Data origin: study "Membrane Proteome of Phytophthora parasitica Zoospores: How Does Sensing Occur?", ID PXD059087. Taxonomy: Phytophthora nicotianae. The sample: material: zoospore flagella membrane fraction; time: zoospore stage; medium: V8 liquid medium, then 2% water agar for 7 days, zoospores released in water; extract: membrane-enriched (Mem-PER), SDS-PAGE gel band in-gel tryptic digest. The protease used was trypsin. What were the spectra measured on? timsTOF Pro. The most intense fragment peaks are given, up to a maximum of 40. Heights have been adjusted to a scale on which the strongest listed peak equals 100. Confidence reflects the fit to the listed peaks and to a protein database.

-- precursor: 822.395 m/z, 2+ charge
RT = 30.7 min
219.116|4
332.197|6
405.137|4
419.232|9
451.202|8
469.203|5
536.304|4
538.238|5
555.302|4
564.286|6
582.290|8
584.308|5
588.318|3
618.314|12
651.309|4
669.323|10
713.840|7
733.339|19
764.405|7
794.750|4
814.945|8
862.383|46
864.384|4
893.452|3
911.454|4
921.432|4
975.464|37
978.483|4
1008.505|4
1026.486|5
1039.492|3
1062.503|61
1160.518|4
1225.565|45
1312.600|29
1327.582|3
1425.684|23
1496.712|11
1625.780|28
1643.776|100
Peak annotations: 618.31 = y6, 733.34 = y7, 862.38 = y8, 975.46 = y9, 1062.50 = y10, 1225.57 = y11, 1312.60 = y12, 1425.68 = y13, 1496.71 = y14, 219.12 = b2, 332.20 = b3, 419.23 = b4, 582.29 = b5, 669.32 = b6, 911.45 = b8, 1026.49 = b9, 1327.58 = b12, 564.29 = b5-H2O, 651.31 = b6-H2O, 764.41 = b7-H2O, 893.45 = b8-H2O
Proposed peptides:
  FALSYSLEDGDEAVK: 0.99
Calculated mass: 1642.7726 Da | Taxon: Phytophthora nicotianae | Measured neutral mass: 1642.775 Da | Order not fixed by the main ion series: G10-E12, A13-K15